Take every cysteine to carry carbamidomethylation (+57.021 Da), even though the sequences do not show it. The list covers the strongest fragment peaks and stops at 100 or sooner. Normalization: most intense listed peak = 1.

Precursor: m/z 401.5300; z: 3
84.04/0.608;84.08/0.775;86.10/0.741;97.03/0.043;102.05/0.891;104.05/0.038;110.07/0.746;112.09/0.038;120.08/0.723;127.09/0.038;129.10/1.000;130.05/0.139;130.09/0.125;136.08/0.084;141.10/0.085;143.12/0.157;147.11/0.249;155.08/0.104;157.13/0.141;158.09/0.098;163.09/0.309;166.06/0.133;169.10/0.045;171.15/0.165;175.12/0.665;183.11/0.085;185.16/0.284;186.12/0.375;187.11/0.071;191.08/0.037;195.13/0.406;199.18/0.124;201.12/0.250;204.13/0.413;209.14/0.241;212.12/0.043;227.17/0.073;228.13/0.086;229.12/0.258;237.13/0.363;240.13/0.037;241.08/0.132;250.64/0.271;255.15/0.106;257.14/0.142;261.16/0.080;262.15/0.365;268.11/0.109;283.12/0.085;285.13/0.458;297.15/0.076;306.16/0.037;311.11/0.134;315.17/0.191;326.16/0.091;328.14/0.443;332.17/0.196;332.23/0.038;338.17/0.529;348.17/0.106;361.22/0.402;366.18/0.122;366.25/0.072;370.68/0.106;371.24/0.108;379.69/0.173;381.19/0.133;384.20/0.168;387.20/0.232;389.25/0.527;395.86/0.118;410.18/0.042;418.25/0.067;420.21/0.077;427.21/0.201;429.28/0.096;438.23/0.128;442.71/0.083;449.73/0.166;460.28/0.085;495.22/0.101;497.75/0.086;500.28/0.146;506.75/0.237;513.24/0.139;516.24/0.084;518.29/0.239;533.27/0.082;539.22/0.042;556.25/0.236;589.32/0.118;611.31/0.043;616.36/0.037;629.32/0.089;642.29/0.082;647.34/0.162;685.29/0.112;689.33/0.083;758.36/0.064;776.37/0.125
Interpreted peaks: 147.11 (y1) | 204.13 (y2) | 332.23 (y3) | 389.25 (y4) | 195.13 (y4^2) | 518.29 (y5) | 647.34 (y6) | 776.37 (y7) | 438.23 (y8^2) | 506.75 (y9^2) | 338.17 (y9^3) | 191.08 (b1) | 328.14 (b2) | 427.21 (b3) | 556.25 (b4) | 685.29 (b5) | 129.10 (y1-18) | 130.09 (y1-17) | 186.12 (y2-18) | 187.11 (y2-17) | 371.24 (y4-18) | 500.28 (y5-18) | 250.64 (y5-18^2) | 629.32 (y6-18) | 315.17 (y6-18^2) | 758.36 (y7-18) | 379.69 (y7-18^2) | 497.75 (y9-18^2) | 163.09 (a1) | 395.86 (precursor-17^3) | 348.17 (internal HVE-18) | 366.18 (internal HVE) | 495.22 (internal HVEE) | 84.04 (Imm-E-18) | 84.08 (Imm-K-17) | 102.05 (Imm-E) | 110.07 (Imm-H) | 120.08 (Imm-F)
Candidate peptides:
  (+43.01)-FHVEEEGKGK (confidence 99%)
Molecular formula: C52H79N15O18; Share of listed intensity explained: 56%; Bonds covered: 9 of 9; Protein match: Phosphoglycerate kinase 1 (PGK1, P00558); Protein positions: 124-133; Species: Homo sapiens; Stretches of unproven order: none

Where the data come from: The sample was prepared from Homo sapiens. Conditions of this sample: material: glioblastoma cell line cells. Ion dissociation was performed by HCD.